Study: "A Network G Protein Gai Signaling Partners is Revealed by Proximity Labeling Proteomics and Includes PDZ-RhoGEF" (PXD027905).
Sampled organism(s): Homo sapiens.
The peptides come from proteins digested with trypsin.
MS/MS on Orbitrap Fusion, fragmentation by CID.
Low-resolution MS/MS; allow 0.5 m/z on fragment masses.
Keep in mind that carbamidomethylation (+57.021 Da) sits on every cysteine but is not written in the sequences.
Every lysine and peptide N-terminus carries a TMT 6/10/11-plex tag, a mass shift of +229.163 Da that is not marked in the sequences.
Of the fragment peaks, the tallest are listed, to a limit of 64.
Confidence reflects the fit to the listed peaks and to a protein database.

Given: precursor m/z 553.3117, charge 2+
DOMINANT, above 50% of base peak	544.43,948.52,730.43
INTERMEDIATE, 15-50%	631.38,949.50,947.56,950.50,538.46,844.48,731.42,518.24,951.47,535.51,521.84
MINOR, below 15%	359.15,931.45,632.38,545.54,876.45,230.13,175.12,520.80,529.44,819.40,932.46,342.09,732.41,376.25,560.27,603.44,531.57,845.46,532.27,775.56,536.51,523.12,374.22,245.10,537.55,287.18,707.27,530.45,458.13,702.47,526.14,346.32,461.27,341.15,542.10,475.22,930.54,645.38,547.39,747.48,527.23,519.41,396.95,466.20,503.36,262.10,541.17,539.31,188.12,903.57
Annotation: y1 +R 175.12; y2 +S 262.10; y3 +N 376.25; y4 +V 475.22; y6 +GL 645.38; y7 +S 732.41; y8 +S 819.40; b1 +G 287.18; b2 +S 374.22; b3 +S 461.27; b4 +G 518.24; b5 +L 631.38; b6 +V 730.43; b7 +N 844.48; b8 +S 931.45; y2-NH3 245.10; y3-NH3 359.15; a2 346.32; a6 702.47; precursor-H2O²⁺ 544.43; b4 13C 519.41; b5 13C 632.38; b6 13C 731.42; b7 13C 845.46; b8 13C 932.46
Hits:
1) GSSGLVNSR, 0.99
Mods: only the fixed ones
Monoisotopic mass: 1104.6090 Da
Explained intensity: 49%
Stretches of unproven order: none